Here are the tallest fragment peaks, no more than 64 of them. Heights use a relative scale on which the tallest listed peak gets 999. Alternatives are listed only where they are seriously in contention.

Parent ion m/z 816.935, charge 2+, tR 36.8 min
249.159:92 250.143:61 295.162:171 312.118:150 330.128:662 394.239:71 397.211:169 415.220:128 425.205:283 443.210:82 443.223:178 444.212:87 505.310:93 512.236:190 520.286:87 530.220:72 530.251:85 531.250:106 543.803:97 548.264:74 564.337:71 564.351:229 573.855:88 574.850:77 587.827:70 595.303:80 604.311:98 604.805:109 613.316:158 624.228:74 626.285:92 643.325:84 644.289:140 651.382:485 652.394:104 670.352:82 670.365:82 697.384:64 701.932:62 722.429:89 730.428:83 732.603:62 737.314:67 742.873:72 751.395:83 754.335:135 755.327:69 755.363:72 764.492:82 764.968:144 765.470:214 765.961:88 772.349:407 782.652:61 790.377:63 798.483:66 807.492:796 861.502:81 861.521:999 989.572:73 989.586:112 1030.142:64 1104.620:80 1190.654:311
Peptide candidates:
1. EAEISNQPLSRLYL (firm)
Modifications: none
Share of listed intensity explained: 60%
Bond coverage: 10 of 13
Protein match: CUB and zona pellucida-like domain-containing protein 1 (Cuzd1, P70412)
Taxon: Mus musculus
Stretches of unproven order: E1-E3, P8-L9
Peak annotations:
y2 295.162
b3-H2O 312.118
b3 330.128
a4 415.220
b4-H2O 425.205
b4 443.210
ISNQ internal 443.223
EISN internal 444.212
b5-H2O 512.236
SRLY internal 520.286
b5 530.251
y9-NH3²⁺ 543.803
y4 564.351
b11-H2O²⁺ 604.311
b11-NH3²⁺ 604.805
b11²⁺ 613.316
b6-H2O 626.285
b6 644.289
y5 651.382
PLSRLY internal 730.428
b13-NH3²⁺ 742.873
b13²⁺ 751.395
b7-H2O 754.335
b7-NH3 755.327
b7 772.349
y7 861.521
y8 989.572
y10 1190.654

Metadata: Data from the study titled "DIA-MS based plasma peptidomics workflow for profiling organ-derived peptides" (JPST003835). The specimen is from Mus musculus. The sample: material: pancreas; extract: endogenous peptide extract. Keep in mind that nobody digested this sample with a protease before measuring it. Spectra from timsTOF HT.